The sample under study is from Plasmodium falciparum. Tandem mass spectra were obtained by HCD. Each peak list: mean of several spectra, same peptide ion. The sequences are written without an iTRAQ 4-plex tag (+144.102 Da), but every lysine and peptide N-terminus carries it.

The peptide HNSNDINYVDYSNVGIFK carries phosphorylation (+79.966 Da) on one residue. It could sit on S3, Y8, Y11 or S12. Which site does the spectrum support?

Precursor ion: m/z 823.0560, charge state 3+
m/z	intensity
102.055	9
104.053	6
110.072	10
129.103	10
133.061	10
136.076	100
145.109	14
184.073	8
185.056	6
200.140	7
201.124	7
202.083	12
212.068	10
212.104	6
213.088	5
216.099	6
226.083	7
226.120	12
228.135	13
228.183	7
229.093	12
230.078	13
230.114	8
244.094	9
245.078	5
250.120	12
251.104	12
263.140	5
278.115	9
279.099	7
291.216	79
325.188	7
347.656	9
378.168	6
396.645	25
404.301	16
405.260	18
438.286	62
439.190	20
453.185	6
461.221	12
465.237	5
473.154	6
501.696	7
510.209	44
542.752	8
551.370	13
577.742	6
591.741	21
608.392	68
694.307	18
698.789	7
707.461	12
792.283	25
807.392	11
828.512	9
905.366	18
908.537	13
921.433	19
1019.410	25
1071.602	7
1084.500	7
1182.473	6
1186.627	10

The peptide is HNS(ph)NDINYVDYSNVGIFK; the site is S3. The fragment evidence, b7²⁺ at 510.209, b5 at 792.283 and b7 at 1019.410, agrees with S3 but not with Y8. The fragment evidence, b7²⁺ at 510.209, b5 at 792.283 and b7 at 1019.410, agrees with S3 but not with Y11. With the modification on S3 there is a fit to b7²⁺ at 510.209, b5 at 792.283 and b7 at 1019.410; with it on S12 there is not.

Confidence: 99%
Peak identities: y1 +K = 291.216; y2 +F = 438.286; y3 +I = 551.370; y4 +G = 608.392; y5 +V = 707.461; y7 +SN = 908.537; y8 +Y = 1071.602; y9 +D = 1186.627; b5 = 792.283; b5²⁺ = 396.645; b6 +I = 905.366; b6²⁺ = 453.185; b7 +N = 1019.410; b7²⁺ = 510.209; b8 +Y = 1182.473; b8²⁺ = 591.741; b10²⁺ +VD = 698.789; b3-H3PO4 = 465.237; b5-H3PO4 = 694.307; b5-H3PO4²⁺ = 347.656; b6-H3PO4 = 807.392; b7-H3PO4 = 921.433; b7-H3PO4²⁺ = 461.221; b7-NH3²⁺ = 501.696; b8-H3PO4 = 1084.500; b8-H3PO4²⁺ = 542.752; int(SN-H2O) = 184.073; int(IN-CO) = 200.140; int(SN) = 202.083; int(IN) = 228.135; int(ND) = 230.078; int(NY-CO) = 250.120; int(YS) = 251.104; int(YV) = 263.140; int(NY) = 278.115; int(DY) = 279.099; int(YVD) = 378.168; immonium H = 110.072; immonium Y = 136.076; intact tag = 145.109